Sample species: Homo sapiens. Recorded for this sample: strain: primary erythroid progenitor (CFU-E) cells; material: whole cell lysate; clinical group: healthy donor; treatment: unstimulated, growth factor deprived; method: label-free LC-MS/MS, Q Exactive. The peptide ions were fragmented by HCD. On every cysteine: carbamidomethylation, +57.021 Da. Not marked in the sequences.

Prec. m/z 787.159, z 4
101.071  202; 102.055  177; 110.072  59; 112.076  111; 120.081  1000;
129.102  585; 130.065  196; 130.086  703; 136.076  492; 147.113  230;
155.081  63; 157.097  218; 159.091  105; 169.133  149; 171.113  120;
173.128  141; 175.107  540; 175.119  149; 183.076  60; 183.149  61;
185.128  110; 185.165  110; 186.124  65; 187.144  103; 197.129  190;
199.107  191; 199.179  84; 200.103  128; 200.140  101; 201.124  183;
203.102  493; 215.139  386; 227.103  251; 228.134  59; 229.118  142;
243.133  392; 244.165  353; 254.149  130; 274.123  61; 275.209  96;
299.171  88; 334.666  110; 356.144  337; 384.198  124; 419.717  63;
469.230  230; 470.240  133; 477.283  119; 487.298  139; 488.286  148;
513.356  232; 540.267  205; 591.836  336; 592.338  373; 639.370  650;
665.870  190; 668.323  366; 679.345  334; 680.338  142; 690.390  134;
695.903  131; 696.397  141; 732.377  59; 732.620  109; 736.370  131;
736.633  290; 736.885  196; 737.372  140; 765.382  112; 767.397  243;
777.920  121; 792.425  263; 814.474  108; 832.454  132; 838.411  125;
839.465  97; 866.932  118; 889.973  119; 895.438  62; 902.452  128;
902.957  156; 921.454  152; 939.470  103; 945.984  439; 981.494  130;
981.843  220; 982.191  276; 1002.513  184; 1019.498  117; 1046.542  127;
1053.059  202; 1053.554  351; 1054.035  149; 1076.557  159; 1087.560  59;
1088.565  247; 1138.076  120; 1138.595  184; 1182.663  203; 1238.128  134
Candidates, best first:
#1 TTPEEIAQVATISANGDKEIGNIISDAMKK isolated at M+1 - 85%
Molecular formula: C133H226N36O49S; Protein: 60 kDa heat shock protein, mitochondrial (HSPD1, P10809); Protein's organism: Homo sapiens; Residues whose order the peaks leave open: P3-V9, N15-I20, G21-I23, S25-D26, A27-M28
Explained peaks: imm Q (101.071), imm E (102.055), y1-H2O (129.102), y1-NH3 (130.086), y1 (147.113), a2 (175.107), b2 (203.102), y2 (275.209), internal AQV (299.171), internal PEE (356.144), internal PEEI (469.230), y4 (477.283), internal PEEIA (540.267), internal PEEIAQ (668.323), y6 (679.345), y7 (792.425), y16++ (866.932), y17++ (902.452), y17++ isotope (902.957), y18++ (945.984), y28+++ (981.494), y19++ (1002.513), y20++ (1053.059), y20++ isotope (1053.554), y10 (1076.557), y21++ (1088.565)